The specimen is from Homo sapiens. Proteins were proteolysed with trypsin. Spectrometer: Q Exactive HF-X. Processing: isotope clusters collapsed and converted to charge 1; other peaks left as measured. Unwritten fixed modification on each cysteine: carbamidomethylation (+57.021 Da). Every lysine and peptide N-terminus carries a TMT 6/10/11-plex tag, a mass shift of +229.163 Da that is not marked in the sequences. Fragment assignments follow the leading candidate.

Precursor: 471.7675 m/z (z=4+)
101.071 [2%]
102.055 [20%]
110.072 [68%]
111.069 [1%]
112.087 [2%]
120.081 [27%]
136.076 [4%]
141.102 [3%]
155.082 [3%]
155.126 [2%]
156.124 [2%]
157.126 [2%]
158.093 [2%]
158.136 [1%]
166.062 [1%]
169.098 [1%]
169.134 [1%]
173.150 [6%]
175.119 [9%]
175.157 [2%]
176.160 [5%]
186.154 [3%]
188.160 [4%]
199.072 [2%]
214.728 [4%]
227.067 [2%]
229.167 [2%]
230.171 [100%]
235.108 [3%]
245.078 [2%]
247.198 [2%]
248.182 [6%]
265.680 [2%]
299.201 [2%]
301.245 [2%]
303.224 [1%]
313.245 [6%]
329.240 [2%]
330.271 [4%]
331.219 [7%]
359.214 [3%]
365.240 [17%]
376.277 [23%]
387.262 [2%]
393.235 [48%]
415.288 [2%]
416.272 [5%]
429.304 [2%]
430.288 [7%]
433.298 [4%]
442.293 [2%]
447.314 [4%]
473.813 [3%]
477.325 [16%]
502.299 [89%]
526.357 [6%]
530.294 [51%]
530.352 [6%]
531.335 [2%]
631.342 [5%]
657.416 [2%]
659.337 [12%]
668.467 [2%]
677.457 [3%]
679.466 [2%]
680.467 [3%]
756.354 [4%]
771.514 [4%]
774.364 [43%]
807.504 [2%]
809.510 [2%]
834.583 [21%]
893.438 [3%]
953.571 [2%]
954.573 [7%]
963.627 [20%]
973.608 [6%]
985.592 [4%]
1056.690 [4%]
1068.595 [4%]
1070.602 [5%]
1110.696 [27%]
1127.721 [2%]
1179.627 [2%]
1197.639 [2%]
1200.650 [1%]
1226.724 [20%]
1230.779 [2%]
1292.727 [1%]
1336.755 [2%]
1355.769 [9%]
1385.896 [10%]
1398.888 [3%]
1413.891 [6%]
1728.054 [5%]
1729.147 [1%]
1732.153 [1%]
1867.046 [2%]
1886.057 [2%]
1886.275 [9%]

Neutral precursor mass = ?
1883.041 Da [(m/z − 1.00728) × 4].

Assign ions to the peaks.
376.277 → y1 +K
477.325 → y2 +T
834.583 → y3 +K
963.627 → y4 +E
1110.696 → y5 +F
393.235 → b1 +Y
530.294 → b2 +H
659.337 → b3 +E
774.364 → b4 +D
1336.755 → y7-H2O
756.354 → b4-H2O
365.240 → a1
502.299 → a2
631.342 → a3
227.067 → internal ED-H2O
245.078 → internal ED
102.055 → imm E
110.072 → imm H
120.081 → imm F
136.076 → imm Y
230.171 → tag ion

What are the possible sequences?
YHEDFEKTK
P(correct): 99%
Also possible: none

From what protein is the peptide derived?
Nebulette (NEBL, O76041), residues 785 to 793.

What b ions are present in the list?
b1, b2, b3 and b4.

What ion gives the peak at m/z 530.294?
m/z 530.294 corresponds to b2, i.e. the first 2 residues (YH), charge 1+.